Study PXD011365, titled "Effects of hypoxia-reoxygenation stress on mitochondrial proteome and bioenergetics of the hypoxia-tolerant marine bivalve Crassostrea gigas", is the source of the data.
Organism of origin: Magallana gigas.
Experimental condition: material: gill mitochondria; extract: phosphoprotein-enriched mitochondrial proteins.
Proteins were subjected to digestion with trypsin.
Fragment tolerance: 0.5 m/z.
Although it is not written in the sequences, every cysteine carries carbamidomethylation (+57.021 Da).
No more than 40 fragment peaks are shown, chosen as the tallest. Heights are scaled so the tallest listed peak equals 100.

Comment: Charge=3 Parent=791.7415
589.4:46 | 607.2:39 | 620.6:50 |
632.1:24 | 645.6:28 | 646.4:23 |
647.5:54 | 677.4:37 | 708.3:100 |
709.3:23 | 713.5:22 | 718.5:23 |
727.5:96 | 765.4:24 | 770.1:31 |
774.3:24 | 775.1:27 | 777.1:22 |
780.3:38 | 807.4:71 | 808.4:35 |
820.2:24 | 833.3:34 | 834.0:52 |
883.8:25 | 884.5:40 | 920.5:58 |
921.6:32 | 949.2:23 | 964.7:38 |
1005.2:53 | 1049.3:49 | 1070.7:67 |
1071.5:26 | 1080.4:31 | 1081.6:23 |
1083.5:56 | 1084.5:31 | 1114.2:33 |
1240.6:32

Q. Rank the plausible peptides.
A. LYAVCTDKEPIYIVTELMSK
Certainty: near certain, 99%
Other candidates: -

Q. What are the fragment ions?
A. 589.4: b10²⁺, 607.2: y5 or b5, 645.6: b11²⁺, 647.5: y11²⁺, 708.3: y6 or b6, 718.5: b12-H2O²⁺, 727.5: b12²⁺, 807.4: y7, 808.4: y7 M+1, 833.3: y14²⁺ or b14²⁺, 883.8: y15²⁺ or b15²⁺, 920.5: y8, 921.6: y8 M+1, 1005.2: b17²⁺, 1049.3: y18²⁺, 1070.7: b18²⁺, 1080.4: b9, 1081.6: b9 M+1, 1083.5: y9, 1084.5: y9 M+1, 1114.2: b19²⁺

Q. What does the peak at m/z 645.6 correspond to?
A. The ion b11²⁺ gives the peak at m/z 645.6; it corresponds to the first 11 residues (LYAVCTDKEPI), charge 2+.

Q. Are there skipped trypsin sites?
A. The peptide has 1, after K8.

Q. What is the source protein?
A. Tyrosine-protein kinase (A0A8W8LFJ1), residues 322 to 341 (not unique: other genes encoding it, 3).

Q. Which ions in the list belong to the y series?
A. y7, y8, y9, y11 and y18.